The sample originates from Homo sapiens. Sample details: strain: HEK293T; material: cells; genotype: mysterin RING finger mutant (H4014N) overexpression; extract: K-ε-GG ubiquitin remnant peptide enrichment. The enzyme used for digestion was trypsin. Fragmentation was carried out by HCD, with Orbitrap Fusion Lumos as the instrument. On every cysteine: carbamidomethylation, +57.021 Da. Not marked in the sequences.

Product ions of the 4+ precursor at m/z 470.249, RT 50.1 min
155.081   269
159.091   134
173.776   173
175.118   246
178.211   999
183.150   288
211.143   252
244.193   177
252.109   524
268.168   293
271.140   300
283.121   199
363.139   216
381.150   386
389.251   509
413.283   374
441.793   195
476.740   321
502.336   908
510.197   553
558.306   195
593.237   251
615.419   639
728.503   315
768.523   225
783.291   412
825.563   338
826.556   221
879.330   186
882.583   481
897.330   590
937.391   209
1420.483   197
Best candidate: HNEETGDNVGPLIIK[GG]K
Probability: 99%
Modified residues: a diglycine remnant of ubiquitin on K15
Molecular formula: C80H132N24O28
Bonds covered: 11 of 15
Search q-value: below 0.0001
Organism: Homo sapiens
Precursor neutral mass: 1876.967 Da
Residues the ladder does not order: H1-N2, T5-D7, K15-K16
Annotation:
- 155.081: int. GP
- 183.150: int. PL-CO
- 211.143: int. PL
- 252.109: b2
- 268.168: int. GPL
- 271.140: int. NVG
- 363.139: b3-H2O
- 381.150: b3
- 389.251: y2
- 413.283: y6²⁺
- 441.793: y7²⁺
- 502.336: y3
- 510.197: b4
- 593.237: b5-H2O
- 615.419: y4
- 728.503: y5
- 783.291: b7
- 825.563: y6
- 879.330: b8-H2O
- 882.583: y7
- 897.330: b8